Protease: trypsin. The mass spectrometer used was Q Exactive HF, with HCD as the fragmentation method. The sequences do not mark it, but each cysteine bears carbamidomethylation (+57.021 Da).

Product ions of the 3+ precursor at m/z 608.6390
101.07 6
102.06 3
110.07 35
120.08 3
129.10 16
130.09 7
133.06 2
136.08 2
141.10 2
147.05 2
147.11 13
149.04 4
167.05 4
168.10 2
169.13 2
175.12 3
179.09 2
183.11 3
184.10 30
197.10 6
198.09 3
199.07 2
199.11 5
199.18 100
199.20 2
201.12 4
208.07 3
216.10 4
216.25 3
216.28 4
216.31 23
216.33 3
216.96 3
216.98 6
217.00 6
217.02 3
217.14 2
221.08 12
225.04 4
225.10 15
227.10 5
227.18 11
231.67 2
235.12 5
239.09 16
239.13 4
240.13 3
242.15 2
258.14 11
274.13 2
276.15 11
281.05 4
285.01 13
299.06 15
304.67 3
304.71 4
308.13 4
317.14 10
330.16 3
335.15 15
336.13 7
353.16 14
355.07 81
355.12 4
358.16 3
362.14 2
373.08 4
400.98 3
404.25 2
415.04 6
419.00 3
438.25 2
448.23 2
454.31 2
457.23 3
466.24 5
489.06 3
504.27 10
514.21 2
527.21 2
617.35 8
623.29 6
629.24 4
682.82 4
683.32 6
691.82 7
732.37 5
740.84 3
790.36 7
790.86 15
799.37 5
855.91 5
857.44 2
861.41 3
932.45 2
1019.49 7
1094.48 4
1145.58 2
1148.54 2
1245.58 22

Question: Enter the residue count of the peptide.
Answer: 15 residues.

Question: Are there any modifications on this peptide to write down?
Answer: Yes, the following: succinylation on K13.

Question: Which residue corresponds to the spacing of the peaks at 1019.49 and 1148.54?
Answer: The observed gap, 129.05, agrees with the residue mass of glutamate (E), 129.04.

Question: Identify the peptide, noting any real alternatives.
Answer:
* LIQSHPESAEDLK[Succinyl]EK 99%

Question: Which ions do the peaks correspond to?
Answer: {"Q immonium": 101.07, "E immonium": 102.06, "H immonium": 110.07, "y1-H2O": 129.10, "y1-NH3": 130.09, "y1": 147.11, "a2": 199.18, "b2": 227.18, "y2-H2O": 258.14, "y2": 276.15, "int. QSH-H2O": 335.15, "int. QSH": 353.16, "int. EDL": 358.16, "int. IQSH": 466.24, "y3": 504.27, "int. PESAE": 514.21, "y4": 617.35, "y10(2+)": 623.29, "int. PESAED": 629.24, "y11-H2O(2+)": 682.82, "y11-NH3(2+)": 683.32, "y11(2+)": 691.82, "y5": 732.37, "y13-H2O(2+)": 790.36, "y13-NH3(2+)": 790.86, "y13(2+)": 799.37, "y14(2+)": 855.91, "y6": 861.41, "y7": 932.45, "y8": 1019.49, "y9": 1148.54, "y10": 1245.58}

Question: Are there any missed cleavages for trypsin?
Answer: Count: 0.

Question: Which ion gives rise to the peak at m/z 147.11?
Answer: Ion y1 is the peak at m/z 147.11: the last residue (K), charge 1+.

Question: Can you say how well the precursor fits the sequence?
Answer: Theoretical m/z 608.6389; mass error +0.2 ppm.